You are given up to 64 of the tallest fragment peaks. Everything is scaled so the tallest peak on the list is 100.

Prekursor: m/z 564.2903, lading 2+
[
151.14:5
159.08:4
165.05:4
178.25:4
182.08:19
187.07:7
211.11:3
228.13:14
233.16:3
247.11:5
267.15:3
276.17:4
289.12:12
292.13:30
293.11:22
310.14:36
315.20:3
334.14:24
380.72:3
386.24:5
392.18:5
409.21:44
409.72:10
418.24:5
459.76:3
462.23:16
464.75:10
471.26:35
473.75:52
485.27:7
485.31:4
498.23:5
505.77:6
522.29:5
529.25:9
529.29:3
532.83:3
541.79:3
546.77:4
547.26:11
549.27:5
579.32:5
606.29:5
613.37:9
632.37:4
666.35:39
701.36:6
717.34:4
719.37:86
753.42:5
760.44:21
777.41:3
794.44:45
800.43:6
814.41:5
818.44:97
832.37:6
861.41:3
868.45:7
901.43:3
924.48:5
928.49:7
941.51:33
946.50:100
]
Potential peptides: {"DAFKSGIVQY": "99%"}
Modifications: none | Precursor mass error: +0.2 ppm | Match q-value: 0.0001 | Source protein: Endoplasmic reticulum aminopeptidase 1 (ERAP1, Q9NZ08) | Position in protein: 455-464 | Order taken from the database: D1-A2
Labelled peaks:
* 159.08 = a2
* 182.08 = y1
* 187.07 = b2
* 228.13 = int VQ
* 276.17 = int FK
* 292.13 = y2-H2O
* 293.11 = y2-NH3
* 310.14 = y2
* 334.14 = b3
* 386.24 = int KSGI
* 392.18 = y3-NH3
* 409.21 = y3
* 409.72 = b8^2
* 462.23 = b4
* 464.75 = b9-H2O^2
* 471.26 = y8^2
* 473.75 = b9^2
* 522.29 = y4
* 549.27 = b5
* 579.32 = y5
* 606.29 = b6
* 666.35 = y6
* 701.36 = b7-H2O
* 719.37 = b7
* 777.41 = y7-NH3
* 794.44 = y7
* 800.43 = b8-H2O
* 818.44 = b8
* 924.48 = y8-NH3
* 928.49 = b9-H2O
* 941.51 = y8
* 946.50 = b9

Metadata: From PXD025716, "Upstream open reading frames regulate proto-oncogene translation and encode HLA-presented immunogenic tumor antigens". The sample was obtained from Homo sapiens. The sample: material: CD34-enriched hematopoietic progenitor cells from mobilized blood; clinical group: benign (no hematological malignancy); extract: HLA class I peptides (W6/32 immunoaffinity); method: nano-LC-MS/MS, Orbitrap Fusion Lumos, CID, positive. Which protease was used? None; the peptides were measured undigested. Acquired with CID fragmentation.